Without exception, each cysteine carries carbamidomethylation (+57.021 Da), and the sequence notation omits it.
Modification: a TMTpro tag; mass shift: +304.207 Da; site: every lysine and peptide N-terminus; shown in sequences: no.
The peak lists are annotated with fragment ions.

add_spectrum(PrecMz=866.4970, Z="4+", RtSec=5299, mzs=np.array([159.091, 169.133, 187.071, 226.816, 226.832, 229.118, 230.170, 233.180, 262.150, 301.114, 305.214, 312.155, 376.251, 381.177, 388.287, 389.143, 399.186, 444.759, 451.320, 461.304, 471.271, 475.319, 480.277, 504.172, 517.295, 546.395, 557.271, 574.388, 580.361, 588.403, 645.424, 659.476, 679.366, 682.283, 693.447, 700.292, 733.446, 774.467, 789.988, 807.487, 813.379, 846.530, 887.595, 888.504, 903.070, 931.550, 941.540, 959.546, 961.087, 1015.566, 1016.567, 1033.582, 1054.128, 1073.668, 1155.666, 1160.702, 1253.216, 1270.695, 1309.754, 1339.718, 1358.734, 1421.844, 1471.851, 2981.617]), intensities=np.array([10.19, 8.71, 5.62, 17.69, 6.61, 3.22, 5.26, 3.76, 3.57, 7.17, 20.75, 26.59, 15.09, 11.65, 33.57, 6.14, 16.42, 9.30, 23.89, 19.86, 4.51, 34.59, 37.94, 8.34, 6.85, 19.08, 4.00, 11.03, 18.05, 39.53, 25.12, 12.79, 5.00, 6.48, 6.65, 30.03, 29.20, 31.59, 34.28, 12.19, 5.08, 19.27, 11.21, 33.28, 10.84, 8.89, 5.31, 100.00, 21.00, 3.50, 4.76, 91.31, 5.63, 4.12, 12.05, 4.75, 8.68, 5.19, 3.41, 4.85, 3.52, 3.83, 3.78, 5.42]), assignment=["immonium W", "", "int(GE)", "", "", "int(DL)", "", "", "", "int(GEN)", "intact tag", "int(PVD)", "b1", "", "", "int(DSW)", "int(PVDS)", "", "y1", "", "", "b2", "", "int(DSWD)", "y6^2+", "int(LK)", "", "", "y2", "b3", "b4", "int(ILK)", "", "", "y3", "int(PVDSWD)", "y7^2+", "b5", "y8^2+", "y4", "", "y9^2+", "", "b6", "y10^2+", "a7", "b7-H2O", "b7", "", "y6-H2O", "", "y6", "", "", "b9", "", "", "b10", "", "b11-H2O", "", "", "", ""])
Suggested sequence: AVLGENAPVDSWDLILKPENLEK, 0.99
Modifications: only the fixed ones
Precursor mass error: -0.1 ppm
Share of listed intensity explained: 73%
Bonds covered: 18 of 22
Order not fixed by the main ion series: P8-V9, S11-D13, P18-E19

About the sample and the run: The protease used was trypsin. Note that the instrument was Orbitrap Fusion Lumos.